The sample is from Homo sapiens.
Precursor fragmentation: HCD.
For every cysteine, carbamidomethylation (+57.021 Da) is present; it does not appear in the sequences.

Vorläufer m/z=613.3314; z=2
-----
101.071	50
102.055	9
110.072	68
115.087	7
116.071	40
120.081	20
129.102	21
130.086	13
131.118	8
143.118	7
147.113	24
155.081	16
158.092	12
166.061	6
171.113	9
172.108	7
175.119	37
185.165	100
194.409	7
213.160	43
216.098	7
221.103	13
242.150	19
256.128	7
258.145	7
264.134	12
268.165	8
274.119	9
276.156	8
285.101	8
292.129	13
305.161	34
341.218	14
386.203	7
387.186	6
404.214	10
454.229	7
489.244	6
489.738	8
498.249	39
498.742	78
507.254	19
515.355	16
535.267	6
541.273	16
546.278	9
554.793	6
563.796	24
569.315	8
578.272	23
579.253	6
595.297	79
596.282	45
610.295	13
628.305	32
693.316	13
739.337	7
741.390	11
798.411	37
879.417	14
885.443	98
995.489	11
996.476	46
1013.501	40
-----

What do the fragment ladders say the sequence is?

The precursor at m/z 613.3314, charge 2+, has a neutral mass of 1224.648 Da.

y series (read from the C-terminus; start 19.018, water plus a proton):
y1 147.113: +128.095 = K
y2 276.156: +129.043 = E
y3 404.214: +128.058 = Q
y4 541.273: +137.059 = H
y5 628.305: +87.032 = S
y6 741.390: +113.085 = L/I
y7 798.411: +57.021 = G
y8 885.443: +87.032 = S
y9 1013.501: +128.058 = Q
What remains between the final y ion and the whole peptide (MH+)? 212.15 = a gap that fits L/I + V (order open)

b ladder, read from the N-terminal end, beginning with a proton (1.007):
b2 213.160: +212.153 = a gap that fits L/I + V (order open)
b3 341.218: +128.058 = Q

Reading, N- to C-terminus: [212.153]QSGLSHQEK (unresolved stretches are given as masses). Leu and Ile weigh the same, so both are written L.

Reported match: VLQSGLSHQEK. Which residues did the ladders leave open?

The gap of 212.153 is VL, calculated 212.152.
Peptide mass: 1224.646 Da (calculated).

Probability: 99%
Annotated peaks:
- 185.165: a2
- 885.443: y8
- 498.742: y9-NH3++
- 110.072: imm. H
- 101.071: imm. Q
- 996.476: y9-NH3
- 213.160: b2
- 1013.501: y9
- 498.249: y9-H2O++
- 798.411: y7
- 628.305: y5
- 147.113: y1
- 563.796: y10++
- 129.102: y1-H2O
- 242.150: internal-LQ
- 507.254: y9++
- 541.273: y4
- 341.218: b3
- 130.086: y1-NH3
- 610.295: y5-H2O
- 741.390: y6
- 995.489: y9-H2O
- 404.214: y3
- 171.113: internal-GL
- 102.055: imm. E
- 276.156: y2
- 143.118: internal-GL-CO
- 258.145: y2-H2O
- 386.203: y3-H2O
- 216.098: internal-QS
- 387.186: y3-NH3
- 554.793: y10-H2O++